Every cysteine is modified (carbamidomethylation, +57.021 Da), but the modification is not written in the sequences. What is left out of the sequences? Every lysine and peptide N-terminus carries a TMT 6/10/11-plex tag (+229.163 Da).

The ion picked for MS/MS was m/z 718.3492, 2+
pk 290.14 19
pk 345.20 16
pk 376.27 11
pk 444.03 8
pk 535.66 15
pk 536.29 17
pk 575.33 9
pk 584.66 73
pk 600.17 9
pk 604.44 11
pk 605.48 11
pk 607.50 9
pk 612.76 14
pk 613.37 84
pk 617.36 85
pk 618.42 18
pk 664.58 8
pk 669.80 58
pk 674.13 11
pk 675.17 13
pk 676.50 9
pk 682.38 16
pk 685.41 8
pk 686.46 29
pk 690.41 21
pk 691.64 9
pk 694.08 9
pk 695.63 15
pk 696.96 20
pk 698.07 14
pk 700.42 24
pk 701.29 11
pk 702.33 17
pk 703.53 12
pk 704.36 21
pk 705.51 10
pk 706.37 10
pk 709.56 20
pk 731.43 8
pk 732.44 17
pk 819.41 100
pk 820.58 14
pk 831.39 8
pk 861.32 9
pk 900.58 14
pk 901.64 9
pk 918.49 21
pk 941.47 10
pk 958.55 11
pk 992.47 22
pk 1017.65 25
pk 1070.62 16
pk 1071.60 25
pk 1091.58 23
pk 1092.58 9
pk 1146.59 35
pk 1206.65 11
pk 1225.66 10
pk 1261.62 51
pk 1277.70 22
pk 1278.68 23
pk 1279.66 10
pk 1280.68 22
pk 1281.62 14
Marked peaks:
y2+ +DR	290.14
y5+ +VVE	617.36
y6+ +D	732.44
y7+ +E	861.32
y8+ +M	992.47
y9+ +V	1091.58
b1+ +D	345.20
b3+ +VM	575.33
b4+ +E	704.36
b5+ +D	819.41
b6+ +V	918.49
b7+ +V	1017.65
b8+ +E	1146.59
b9+ +D	1261.62
b4-H2O+	686.46
parent-H2O++	709.56
y5+ isotope	618.42
b4+ isotope	705.51
b5+ isotope	820.58
y9+ isotope	1092.58
Matches:
- DVMEDVVEDR | firm, 99%
Modified residues: only the fixed ones | Monoisotopic mass: 1434.6863 Da | Precursor mass error: -1.7 ppm | Matched intensity: 42% | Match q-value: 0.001 | From protein: Syntaxin-binding protein 2 (Stxbp2, Q64324) | Residues whose order the peaks leave open: none

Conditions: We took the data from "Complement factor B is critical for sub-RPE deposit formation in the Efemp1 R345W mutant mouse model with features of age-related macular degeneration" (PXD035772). The sample was taken from Mus musculus. The protease used was trypsin. The mass spectrometer used was Orbitrap Fusion Lumos, with CID as the fragmentation method. Fragment m/z values are accurate only to about 0.5.